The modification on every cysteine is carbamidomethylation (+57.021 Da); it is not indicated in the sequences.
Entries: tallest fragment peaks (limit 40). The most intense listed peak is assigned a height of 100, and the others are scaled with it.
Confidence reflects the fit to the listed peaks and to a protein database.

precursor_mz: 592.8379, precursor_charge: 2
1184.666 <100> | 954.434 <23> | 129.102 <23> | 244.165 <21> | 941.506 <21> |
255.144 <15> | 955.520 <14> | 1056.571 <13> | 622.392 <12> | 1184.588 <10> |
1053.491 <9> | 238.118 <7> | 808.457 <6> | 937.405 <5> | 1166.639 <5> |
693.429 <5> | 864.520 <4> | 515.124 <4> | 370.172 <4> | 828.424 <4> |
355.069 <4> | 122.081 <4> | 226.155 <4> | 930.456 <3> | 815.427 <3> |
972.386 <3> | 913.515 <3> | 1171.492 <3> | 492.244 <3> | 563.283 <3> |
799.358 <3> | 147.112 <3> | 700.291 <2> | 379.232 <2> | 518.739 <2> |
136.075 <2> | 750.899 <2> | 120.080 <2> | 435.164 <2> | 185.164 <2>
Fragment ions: 147.112 y1 +K, 244.165 y2 +P, 622.392 y6, 693.429 y7 +A, 808.457 y8 +D, 955.520 y9 +F, 1056.571 y10 +T, 492.244 b4, 563.283 b5 +A, 828.424 b8 +PPA, 941.506 b9 +L, 129.102 y1-H2O, 226.155 y2-H2O, 913.515 a9, 1184.666 parent, 379.232 internal PPAL, 120.080 Imm-F
Plausible peptides:
#1 KTFDAPPALPK: confident
Mods: none
Chemical formula: C56H89N13O15
Precursor error: +1.0 ppm
Matched intensity: 66%
Taxon: Homo sapiens
Observed mass: 1183.661 Da
Residues the ladder does not order: P6-A8

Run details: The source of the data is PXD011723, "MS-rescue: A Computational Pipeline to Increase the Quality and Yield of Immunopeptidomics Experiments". Taxon: Homo sapiens. Conditions of this sample: strain: Jurkat; material: cells; health: T-cell acute lymphoblastic leukemia; treatment: lysis with Triton X-100; dose: 0.113% (w/v); detergent concentration: high relative to critical micelle concentration; extract: HLA class I immunoprecipitation (W6/32); fraction: pooled even fractions. Undigested sample; no protease applied. Run on Orbitrap Fusion Lumos.